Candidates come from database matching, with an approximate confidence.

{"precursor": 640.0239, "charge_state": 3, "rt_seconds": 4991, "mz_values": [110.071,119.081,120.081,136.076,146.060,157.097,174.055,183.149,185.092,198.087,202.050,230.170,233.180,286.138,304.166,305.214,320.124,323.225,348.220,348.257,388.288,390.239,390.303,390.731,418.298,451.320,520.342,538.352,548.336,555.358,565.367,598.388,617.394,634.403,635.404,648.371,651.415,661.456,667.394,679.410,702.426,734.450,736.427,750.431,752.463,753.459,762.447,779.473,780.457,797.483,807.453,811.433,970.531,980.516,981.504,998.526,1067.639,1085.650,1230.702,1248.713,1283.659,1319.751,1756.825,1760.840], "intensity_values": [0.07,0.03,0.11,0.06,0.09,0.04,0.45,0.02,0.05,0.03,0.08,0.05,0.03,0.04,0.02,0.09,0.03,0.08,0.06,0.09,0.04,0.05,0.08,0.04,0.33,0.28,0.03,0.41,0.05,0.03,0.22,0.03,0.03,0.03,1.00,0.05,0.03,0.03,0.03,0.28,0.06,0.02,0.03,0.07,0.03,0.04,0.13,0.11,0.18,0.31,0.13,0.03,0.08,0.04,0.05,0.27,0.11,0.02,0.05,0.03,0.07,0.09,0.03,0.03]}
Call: (+304.21)-IFNTW(+31.99)LGDPSK(+304.21)
Match confidence: very likely
Mods: a TMTpro tag on the N-terminus, dioxidation on W5 and a TMTpro tag on K11
Monoisotopic mass: 1917.0493 Da
Precursor mass error: +0.3 ppm
Backbone bonds with an ion: 10 of 10
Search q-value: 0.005
Source protein: 4-aminobutyrate aminotransferase, mitochondrial (Abat, P50554)
Taxon: Rattus norvegicus
Measured neutral mass: 1917.050 Da
Order not shown by the fragments: none
Interpreted peaks: 635.404 is y3, 538.352 is y2, 418.298 is b1, 451.320 is y1, 679.410 is b3, 998.526 is b5, 565.367 is b2, 780.457 is b4, 762.447 is b4-H2O, 807.453 is y5, 120.081 is imm F, 305.214 is whole tag, 390.303 is a1, 970.531 is a5, 750.431 is y4, 1283.659 is b8, 185.092 is int(PS), 981.504 is b5-NH3, 286.138 is int(LGD), 157.097 is int(PS-CO), 980.516 is b5-H2O, 320.124 is int(TW(+31.99)), 752.463 is a4, 617.394 is y3-H2O, 651.415 is a3, 520.342 is y2-H2O

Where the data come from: Sampled organism(s): Rattus norvegicus. The sample: material: hippocampus; time: aged (70 weeks old at start); tmt mix: ethanol gavage and water gavage rats; fraction: 21. Protein digestion was performed with trypsin. Analysis was carried out on Q Exactive HF.